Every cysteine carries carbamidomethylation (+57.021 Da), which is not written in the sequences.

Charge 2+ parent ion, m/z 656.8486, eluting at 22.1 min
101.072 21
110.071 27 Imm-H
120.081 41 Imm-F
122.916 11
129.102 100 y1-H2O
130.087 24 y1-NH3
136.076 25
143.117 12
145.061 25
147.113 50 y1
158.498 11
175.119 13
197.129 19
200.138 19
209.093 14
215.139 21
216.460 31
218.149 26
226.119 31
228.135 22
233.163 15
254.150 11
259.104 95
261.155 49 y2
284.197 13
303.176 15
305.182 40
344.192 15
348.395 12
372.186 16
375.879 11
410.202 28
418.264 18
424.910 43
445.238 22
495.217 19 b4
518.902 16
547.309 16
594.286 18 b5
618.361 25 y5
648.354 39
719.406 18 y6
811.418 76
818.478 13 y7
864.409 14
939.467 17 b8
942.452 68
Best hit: IDEHVTPFLNK (confidence 99%)
Chemical formula: C60H93N15O18 | Calculated mass: 1311.6823 Da | Precursor error: +0.3 ppm | Backbone bonds with an ion: 6 of 10 | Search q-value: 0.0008 | Protein match: Small GTP-binding protein domain (H312_01162, A0A059F2S3) | Protein positions: 133-143 | Species: Anncaliia algerae | Observed mass: 1311.683 Da | Residues the ladder does not order: I1-H4, P7-F8

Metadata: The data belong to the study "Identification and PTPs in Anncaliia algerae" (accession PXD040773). Derived from Anncaliia algerae. Recorded for this sample: material: purified polar tubes from germinated spores; extract: total extract: 2.5% SDS with 100 mM DTT. The proteins underwent trypsin digestion. Setup: Q Exactive HF, HCD.